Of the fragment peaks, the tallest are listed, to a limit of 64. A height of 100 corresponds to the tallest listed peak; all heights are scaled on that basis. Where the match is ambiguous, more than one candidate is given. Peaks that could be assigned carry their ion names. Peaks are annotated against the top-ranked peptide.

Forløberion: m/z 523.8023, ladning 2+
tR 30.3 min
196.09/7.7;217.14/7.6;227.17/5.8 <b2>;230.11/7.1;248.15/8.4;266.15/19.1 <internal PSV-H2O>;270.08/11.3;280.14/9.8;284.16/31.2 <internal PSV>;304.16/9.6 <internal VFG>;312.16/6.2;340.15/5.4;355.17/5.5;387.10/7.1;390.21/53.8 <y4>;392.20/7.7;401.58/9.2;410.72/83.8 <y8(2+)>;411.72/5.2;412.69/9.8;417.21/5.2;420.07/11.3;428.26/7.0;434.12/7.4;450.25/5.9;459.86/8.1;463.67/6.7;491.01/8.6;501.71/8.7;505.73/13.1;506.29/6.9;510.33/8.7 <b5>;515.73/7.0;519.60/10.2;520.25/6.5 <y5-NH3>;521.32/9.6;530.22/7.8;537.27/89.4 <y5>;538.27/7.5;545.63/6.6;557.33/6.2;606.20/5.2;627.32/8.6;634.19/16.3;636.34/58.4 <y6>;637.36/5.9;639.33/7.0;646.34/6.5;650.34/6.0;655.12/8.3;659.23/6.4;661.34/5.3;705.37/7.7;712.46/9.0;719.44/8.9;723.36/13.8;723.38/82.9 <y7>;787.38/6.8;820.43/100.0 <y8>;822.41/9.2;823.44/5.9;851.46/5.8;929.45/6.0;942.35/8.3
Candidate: LIPSVFGTGR - 50% or IIPSVFGTGR - 50%
Observed mass: 1045.590 Da

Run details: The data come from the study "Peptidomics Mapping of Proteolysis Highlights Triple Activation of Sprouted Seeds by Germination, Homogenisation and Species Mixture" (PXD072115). Endogenous peptides loaded on EvoTips; EvoSep One 30 samples-per-day method on a C18 Endurance column (15 cm), 44 min gradient; timsTOF Pro positive mode with TIMS and PASEF data-dependent acquisition, m/z 100-1700. Spectra were acquired on timsTOF Pro.